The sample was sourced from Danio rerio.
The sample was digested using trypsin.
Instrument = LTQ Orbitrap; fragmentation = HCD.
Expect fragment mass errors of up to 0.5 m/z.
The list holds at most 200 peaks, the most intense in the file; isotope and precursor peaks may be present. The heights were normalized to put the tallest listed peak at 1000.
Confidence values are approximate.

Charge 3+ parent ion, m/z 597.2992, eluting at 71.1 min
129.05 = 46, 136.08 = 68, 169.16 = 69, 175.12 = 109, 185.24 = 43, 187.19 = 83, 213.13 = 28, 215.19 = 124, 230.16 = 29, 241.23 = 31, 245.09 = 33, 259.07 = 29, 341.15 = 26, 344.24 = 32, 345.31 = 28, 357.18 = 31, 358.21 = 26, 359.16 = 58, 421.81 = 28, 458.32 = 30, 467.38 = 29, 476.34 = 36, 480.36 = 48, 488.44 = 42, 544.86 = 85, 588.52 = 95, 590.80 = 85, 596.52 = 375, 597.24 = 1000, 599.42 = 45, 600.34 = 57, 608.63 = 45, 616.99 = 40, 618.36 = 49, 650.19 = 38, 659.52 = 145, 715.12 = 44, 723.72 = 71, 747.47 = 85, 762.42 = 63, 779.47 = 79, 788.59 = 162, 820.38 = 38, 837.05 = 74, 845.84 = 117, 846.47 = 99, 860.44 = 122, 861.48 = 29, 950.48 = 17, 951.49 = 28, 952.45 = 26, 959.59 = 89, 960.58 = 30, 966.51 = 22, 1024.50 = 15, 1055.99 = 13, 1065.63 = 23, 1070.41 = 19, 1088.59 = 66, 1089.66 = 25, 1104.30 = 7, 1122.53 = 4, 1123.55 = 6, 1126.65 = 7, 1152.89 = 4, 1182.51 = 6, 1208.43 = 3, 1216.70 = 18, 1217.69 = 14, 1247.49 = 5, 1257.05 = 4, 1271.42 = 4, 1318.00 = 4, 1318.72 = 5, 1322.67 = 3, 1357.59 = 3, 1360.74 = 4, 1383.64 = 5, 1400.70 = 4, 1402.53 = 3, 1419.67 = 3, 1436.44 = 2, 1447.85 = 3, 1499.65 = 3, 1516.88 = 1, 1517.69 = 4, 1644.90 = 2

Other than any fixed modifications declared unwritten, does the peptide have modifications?
None.

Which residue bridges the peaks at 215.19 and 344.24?
The separation is 129.05, consistent with glutamate (E) at residue mass 129.04.

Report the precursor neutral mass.
Evaluating 3 × (m/z − 1.00728) gives 1788.876 Da.

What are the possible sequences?
VDEETQEVLESLKDR (high)

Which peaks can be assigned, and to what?
788.59 -> y13^2, 659.52 -> y11^2, 215.19 -> b2, 860.44 -> y7, 845.84 -> y14^2, 175.12 -> y1, 959.59 -> y8, 544.86 -> y9^2, 747.47 -> y6, 187.19 -> a2, 723.72 -> y12^2, 1088.59 -> y9, 618.36 -> y5, 480.36 -> y8^2, 715.12 -> y12-18^2, 344.24 -> b3, 960.58 -> y8 isotope, 861.48 -> y7 isotope, 421.81 -> y7-18^2, 1089.66 -> y9 isotope, 1216.70 -> y10, 1217.69 -> y10 isotope

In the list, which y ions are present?
y1, y5, y6, y7, y8, y9, y10, y11, y12, y13 and y14.

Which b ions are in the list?
b2 and b3.

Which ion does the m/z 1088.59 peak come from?
It is y9 at m/z 1088.59: the last 9 residues (EVLESLKDR), charge 1+.